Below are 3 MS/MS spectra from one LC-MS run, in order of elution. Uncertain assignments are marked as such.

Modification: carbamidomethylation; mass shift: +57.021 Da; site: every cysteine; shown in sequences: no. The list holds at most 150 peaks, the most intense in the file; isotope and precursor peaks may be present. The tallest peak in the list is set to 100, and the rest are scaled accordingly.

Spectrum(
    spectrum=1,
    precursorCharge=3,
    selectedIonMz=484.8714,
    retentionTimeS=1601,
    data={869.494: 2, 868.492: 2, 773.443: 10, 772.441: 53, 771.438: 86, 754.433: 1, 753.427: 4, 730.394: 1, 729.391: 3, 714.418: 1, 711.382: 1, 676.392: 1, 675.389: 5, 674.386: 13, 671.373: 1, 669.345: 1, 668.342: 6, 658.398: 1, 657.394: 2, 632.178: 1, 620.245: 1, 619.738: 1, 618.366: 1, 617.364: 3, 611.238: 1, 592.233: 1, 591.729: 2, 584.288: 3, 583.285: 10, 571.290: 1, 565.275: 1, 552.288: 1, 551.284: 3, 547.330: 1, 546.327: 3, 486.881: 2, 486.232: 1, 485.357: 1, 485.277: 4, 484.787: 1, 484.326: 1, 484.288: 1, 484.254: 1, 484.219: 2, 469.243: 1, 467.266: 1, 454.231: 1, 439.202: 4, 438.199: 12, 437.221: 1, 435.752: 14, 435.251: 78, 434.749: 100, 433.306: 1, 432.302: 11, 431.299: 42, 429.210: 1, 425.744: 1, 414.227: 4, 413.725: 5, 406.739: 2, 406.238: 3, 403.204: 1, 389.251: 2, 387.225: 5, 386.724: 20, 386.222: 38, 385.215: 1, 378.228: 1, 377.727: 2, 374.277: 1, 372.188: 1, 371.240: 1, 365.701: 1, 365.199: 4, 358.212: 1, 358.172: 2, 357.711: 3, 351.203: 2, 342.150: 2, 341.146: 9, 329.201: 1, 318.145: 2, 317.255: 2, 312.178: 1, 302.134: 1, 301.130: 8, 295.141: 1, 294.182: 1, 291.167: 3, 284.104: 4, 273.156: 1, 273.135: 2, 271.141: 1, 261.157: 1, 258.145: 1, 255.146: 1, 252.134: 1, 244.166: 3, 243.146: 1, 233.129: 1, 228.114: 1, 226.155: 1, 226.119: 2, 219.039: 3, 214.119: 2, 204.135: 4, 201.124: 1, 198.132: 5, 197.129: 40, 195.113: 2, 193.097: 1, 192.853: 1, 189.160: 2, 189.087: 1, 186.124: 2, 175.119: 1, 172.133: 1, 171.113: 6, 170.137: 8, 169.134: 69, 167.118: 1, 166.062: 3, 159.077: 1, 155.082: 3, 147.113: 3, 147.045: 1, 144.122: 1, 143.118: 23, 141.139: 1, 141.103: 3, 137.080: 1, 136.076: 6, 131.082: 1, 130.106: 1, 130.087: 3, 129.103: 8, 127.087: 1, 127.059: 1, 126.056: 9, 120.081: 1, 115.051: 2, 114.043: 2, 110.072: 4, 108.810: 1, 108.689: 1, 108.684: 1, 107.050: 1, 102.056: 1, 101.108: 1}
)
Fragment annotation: no ion series assigned
Best match: unidentified

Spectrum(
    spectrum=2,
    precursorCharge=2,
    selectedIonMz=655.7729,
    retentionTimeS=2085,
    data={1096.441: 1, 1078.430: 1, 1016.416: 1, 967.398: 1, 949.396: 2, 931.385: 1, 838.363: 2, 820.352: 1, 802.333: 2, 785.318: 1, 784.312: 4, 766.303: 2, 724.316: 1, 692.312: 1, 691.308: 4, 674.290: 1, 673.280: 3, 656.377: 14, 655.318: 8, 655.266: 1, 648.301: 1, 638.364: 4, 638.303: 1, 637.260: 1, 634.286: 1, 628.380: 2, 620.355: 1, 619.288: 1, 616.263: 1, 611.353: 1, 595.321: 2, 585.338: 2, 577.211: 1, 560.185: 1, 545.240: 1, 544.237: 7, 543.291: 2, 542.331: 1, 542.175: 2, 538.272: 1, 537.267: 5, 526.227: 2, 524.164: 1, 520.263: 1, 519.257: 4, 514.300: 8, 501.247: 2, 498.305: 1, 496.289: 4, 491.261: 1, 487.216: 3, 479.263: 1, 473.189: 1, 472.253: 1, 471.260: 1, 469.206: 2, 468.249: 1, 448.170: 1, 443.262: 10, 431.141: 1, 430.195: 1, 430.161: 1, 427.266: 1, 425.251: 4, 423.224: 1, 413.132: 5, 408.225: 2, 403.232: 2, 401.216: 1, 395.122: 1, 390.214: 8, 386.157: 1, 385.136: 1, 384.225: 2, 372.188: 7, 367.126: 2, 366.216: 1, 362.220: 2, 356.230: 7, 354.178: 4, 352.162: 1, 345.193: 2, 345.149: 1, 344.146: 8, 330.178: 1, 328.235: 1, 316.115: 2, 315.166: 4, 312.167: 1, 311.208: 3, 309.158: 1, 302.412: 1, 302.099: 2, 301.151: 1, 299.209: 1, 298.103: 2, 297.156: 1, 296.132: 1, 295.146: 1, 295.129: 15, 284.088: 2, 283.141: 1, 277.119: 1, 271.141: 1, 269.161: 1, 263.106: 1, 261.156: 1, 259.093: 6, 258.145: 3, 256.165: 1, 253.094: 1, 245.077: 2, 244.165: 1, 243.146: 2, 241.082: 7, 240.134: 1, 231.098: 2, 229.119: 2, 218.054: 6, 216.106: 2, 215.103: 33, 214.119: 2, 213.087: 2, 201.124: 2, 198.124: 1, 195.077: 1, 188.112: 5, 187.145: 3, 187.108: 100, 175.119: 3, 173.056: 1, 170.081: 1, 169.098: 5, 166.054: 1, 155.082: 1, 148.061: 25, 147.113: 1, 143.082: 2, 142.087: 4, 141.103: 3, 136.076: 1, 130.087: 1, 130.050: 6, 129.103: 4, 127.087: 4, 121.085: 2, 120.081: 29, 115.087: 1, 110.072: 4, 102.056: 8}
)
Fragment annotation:
| m/z | ion |
|---|---|
| 102.056 | immonium E |
| 120.081 | immonium F |
| 121.085 | immonium F isotope |
| 130.050 | y_1-H2O+ |
| 148.061 | y_1+ |
| 173.056 | internal GD |
| 187.108 | a_2+ |
| 188.112 | a_2+ isotope |
| 201.124 | internal VE-CO |
| 215.103 | b_2+ |
| 216.106 | b_2+ isotope |
| 229.119 | internal VE |
| 231.098 | internal EE-CO |
| 241.082 | internal EE-H2O |
| 245.077 | internal DE |
| 259.093 | internal EE |
| 277.119 | y_2-H2O+ |
| 284.088 | internal EGD-H2O |
| 295.129 | y_2+ |
| 296.132 | y_2+ isotope |
| 298.103 | internal EEG-H2O |
| 302.099 | internal EGD |
| 316.115 | internal EEG |
| 344.146 | b_3+ |
| 345.149 | b_3+ isotope |
| 354.178 | internal EK(gg)-H2O |
| 362.220 | internal K(gg)F-CO |
| 372.188 | internal EK(gg) |
| 390.214 | internal K(gg)F |
| 431.141 | internal EEGD |
| 469.206 | internal DEK(gg)-H2O |
| 473.189 | b_4+ |
| 487.216 | internal DEK(gg) |
| 519.257 | y_3-H2O+ |
| 520.263 | y_3-H2O+ isotope |
| 537.267 | y_3+ |
| 538.272 | y_3+ isotope |
| 544.237 | internal GDEK(gg) |
| 545.240 | internal GDEK(gg) isotope |
| 634.286 | internal DEK(gg)F |
| 648.301 | y_4-H2O+ |
| 820.352 | y_6-H2O+ |
| 838.363 | y_6+ |
| 949.396 | y_7-H2O+ |
| 967.398 | y_7+ |
| 1016.416 | b_8+ |
| 1078.430 | y_8-H2O+ |
| 1096.441 | y_8+ |
Best match: DVEEGDEK(gg)FE - 70%

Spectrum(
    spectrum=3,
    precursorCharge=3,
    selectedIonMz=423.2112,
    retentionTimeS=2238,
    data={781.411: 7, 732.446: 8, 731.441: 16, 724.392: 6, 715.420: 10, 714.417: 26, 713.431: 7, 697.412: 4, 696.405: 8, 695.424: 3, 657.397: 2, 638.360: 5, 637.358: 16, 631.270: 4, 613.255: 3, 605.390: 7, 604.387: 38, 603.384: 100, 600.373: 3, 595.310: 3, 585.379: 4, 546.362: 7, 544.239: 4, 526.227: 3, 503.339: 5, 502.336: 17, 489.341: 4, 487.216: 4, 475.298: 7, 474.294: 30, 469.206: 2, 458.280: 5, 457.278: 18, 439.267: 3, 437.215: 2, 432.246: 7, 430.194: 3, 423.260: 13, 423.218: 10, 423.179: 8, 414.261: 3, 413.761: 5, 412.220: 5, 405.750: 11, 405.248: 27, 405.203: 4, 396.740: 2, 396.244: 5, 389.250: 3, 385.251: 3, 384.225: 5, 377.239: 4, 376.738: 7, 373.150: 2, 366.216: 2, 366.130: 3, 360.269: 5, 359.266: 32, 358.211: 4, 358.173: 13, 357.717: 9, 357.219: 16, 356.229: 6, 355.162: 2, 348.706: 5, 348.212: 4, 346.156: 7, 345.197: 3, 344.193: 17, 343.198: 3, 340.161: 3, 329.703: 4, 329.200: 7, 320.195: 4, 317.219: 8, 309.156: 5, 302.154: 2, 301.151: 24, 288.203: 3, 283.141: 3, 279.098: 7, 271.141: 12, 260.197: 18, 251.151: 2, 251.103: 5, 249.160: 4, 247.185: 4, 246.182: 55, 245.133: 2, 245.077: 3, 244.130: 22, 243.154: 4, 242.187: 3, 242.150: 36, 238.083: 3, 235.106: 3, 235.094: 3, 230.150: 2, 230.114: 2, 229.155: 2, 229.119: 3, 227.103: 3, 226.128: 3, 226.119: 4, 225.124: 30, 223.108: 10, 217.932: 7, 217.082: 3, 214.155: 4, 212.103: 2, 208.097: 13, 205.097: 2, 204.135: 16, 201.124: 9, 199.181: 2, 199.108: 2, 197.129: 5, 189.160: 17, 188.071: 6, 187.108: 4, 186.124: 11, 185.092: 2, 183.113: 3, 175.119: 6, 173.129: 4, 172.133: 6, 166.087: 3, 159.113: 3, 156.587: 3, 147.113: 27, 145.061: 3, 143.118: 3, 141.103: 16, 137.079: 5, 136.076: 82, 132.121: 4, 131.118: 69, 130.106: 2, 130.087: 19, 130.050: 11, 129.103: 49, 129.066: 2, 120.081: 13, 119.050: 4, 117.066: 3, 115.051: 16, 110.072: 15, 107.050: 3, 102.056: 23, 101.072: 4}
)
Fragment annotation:
| m/z | ion |
|---|---|
| 102.056 | immonium E |
| 129.103 | y_1-H2O+ |
| 130.087 | y_1-NH3+ |
| 130.106 | y_1-H2O+ isotope |
| 136.076 | immonium Y |
| 137.079 | immonium Y isotope |
| 147.113 | y_1+ |
| 199.108 | b_2+ |
| 229.155 | y_2-NH3+ |
| 246.182 | y_2+ |
| 247.185 | y_2+ isotope |
| 357.219 | y_3-H2O+ |
| 474.294 | y_4+ |
| 475.298 | y_4+ isotope |
| 637.358 | y_5+ |
| 638.360 | y_5+ isotope |
Best match: TPVM(ox)EGYVEVK - 55%

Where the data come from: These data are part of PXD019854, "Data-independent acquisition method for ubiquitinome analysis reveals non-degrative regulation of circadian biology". Origin (species): Homo sapiens. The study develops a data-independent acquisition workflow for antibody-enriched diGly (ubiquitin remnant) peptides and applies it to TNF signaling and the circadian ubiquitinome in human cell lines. Conditions of this sample: strain: U2OS; material: cells; treatment: MG132 (proteasome inhibitor); dose: 10 µM; time: 4 h; medium: DMEM with 10% fetal bovine serum; extract: diGly (K-ε-GG) antibody enrichment; fraction: pool P2. The enzyme used for digestion was trypsin. MS instrument: Q Exactive | fragmentation: HCD.